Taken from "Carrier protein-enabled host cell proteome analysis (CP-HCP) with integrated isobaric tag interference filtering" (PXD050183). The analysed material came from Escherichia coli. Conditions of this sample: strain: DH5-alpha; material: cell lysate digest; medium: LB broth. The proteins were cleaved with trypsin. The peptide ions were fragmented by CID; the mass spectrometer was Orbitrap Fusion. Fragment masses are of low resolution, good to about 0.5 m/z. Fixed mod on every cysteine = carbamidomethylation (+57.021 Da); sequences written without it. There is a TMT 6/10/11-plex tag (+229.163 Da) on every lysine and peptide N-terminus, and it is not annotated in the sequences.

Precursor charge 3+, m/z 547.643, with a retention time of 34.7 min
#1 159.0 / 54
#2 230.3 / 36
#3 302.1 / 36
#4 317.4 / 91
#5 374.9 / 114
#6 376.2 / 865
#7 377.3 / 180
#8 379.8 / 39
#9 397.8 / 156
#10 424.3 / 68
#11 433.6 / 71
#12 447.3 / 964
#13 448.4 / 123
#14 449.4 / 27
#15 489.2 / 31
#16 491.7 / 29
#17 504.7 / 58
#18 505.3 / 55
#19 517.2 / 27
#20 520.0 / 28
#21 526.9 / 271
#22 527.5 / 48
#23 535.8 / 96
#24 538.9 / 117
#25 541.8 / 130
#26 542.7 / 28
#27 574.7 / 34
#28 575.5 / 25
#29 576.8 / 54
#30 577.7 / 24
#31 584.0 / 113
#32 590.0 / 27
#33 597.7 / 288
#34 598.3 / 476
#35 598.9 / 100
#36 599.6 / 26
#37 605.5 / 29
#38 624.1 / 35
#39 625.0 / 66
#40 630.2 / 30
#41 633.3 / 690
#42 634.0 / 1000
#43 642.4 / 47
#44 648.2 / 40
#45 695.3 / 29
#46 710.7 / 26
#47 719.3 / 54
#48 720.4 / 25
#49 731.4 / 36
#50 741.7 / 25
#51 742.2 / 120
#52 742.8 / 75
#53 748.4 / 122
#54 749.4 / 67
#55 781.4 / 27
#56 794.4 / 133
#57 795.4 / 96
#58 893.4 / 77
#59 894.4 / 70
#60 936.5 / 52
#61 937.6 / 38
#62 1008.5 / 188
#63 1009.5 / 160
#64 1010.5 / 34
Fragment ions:
  376.2 y1 +K
  748.4 y4 +DWA
  374.9 y4^2+
  424.3 y5^2+ +V
  695.3 b5
  794.4 b6 +V
  397.8 b6^2+
  893.4 b7 +V
  1008.5 b8 +D
  504.7 b8^2+
  598.3 b9^2+ +W
  731.4 y4-NH3
  317.4 y3^2+ or b1
  447.3 y2 or b7^2+
  633.3 y3 or b10^2+
  541.8 precursor-H2O^3+
  159.0 imm. W
  377.3 y1 13C
  749.4 y4 13C
Peptide call: SAYSGVVDWAK
Match confidence: 99%
Lower-ranked matches: none in contention
Modified residues: only the fixed ones; Calculated mass: 1639.8976 Da; Intensity explained: 54%; Cleavages seen: 6 of 10; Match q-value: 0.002; Taxon: Escherichia coli; Termini: one end was not made by the enzyme